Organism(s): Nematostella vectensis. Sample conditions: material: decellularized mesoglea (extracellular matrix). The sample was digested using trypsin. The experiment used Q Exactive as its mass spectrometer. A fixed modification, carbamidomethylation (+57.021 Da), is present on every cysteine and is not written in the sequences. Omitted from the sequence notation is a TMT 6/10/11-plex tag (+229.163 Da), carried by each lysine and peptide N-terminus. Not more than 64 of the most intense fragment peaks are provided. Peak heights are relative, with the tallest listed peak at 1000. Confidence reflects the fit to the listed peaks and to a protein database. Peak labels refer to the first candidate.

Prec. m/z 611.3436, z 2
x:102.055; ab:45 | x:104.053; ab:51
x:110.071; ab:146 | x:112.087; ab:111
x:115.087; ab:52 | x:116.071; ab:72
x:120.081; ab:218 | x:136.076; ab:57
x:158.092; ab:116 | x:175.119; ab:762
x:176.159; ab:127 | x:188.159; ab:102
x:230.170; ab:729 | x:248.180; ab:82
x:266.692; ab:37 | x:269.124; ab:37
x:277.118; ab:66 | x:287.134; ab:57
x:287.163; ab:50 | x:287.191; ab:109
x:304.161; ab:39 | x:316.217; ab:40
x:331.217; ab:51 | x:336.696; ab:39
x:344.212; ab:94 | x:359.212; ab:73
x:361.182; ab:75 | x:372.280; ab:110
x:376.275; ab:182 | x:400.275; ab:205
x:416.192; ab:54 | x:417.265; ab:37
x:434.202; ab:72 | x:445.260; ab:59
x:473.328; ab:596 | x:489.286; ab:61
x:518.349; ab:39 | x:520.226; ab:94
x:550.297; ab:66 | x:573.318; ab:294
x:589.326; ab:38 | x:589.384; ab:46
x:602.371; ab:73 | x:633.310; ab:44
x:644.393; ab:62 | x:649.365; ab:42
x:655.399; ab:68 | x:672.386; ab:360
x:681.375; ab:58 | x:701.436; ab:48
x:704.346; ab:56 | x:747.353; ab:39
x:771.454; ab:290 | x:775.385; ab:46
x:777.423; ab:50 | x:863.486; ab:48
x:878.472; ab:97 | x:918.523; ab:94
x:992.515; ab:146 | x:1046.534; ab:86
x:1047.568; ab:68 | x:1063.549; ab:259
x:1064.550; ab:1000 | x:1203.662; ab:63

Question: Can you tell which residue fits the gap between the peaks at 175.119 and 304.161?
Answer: For a gap of 129.042, the match is glutamate (E), with residue mass 129.043.

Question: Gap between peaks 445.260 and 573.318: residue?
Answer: Delta = 128.058; match: glutamine (Q) (residue mass 128.059).

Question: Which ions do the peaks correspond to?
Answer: 175.12 y1 +R; 304.16 y2 +E; 550.30 y4 +VF; 649.37 y5 +V; 777.42 y6 +Q; 878.47 y7 +T; 344.21 b1 +N; 445.26 b2 +T; 573.32 b3 +Q; 672.39 b4 +V; 771.45 b5 +V; 918.52 b6 +F; 1047.57 b7 +E; 158.09 y1-NH3; 287.13 y2-NH3; 434.20 y3-NH3; 316.22 a1; 417.27 a2; 644.39 a4; 102.06 immonium E; 112.09 immonium R-NH3; 120.08 immonium F; 230.17 tag ion

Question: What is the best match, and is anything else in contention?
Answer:
1. NTQVVFER, 99%

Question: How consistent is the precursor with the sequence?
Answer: Referenced to the computed m/z of 611.3431, the error is +0.8 ppm.

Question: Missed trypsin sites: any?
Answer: Zero.

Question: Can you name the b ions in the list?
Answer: b1, b2, b3, b4, b5, b6 and b7.

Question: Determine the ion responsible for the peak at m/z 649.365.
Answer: The ion at m/z 649.365 is y5, corresponding to the last 5 residues (VVFER), charge 1+.